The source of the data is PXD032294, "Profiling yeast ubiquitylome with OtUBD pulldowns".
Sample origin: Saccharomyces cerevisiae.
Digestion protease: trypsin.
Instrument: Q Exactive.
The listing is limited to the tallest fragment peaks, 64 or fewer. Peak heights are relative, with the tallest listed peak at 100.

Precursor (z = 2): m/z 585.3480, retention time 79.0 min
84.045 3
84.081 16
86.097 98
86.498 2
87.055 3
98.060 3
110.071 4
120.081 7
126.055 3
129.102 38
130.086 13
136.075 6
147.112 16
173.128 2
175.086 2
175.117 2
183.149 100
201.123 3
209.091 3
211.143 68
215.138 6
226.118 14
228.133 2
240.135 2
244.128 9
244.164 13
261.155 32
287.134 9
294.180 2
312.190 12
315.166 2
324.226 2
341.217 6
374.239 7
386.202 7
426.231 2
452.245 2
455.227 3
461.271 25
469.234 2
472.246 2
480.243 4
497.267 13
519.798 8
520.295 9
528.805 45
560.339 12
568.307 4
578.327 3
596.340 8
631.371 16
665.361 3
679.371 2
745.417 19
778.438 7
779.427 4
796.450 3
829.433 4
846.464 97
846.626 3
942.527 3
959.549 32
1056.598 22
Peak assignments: 147.112 [y1 +K]; 261.155 [y2 +N]; 374.239 [y3 +I]; 461.271 [y4 +S]; 560.339 [y5 +V]; 631.371 [y6 +A]; 745.417 [y7 +N]; 846.464 [y8 +T]; 959.549 [y9 +I]; 1056.598 [y10 +P]; 528.805 [y10^2+]; 211.143 [b2 +IP]; 324.226 [b3 +I]; 796.450 [b8]; 129.102 [y1-H2O]; 130.086 [y1-NH3]; 244.128 [y2-NH3]; 829.433 [y8-NH3]; 942.527 [y9-NH3]; 519.798 [y10-H2O^2+]; 520.295 [y10-NH3^2+]; 778.438 [b8-H2O]; 779.427 [b8-NH3]; 183.149 [a2]; 173.128 [internal SI-CO]; 201.123 [internal SI]; 215.138 [internal IT]; 228.133 [internal IN]; 287.134 [internal TNA]; 294.180 [internal PIT-H2O]; 312.190 [internal PIT]; 315.166 [internal SIN]; 386.202 [internal TNAV]; 426.231 [internal PITN]; 497.267 [internal PITNA]; 596.340 [internal PITNAV]; 84.081 [immonium K-NH3]; 86.097 [immonium L/I]; 87.055 [immonium N]
Top hit: IPITNAVSINK
Confidence: 99%
Modifications: none; Formula: C52H92N14O16; Error: -0.1 ppm; Share of listed intensity explained: 89%; Bonds covered: 10 of 10; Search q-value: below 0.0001; From protein: Bud site selection protein 4 (BUD4, P47136); Protein positions: 207-217; Measured neutral mass: 1168.681 Da; Stretches of unproven order: none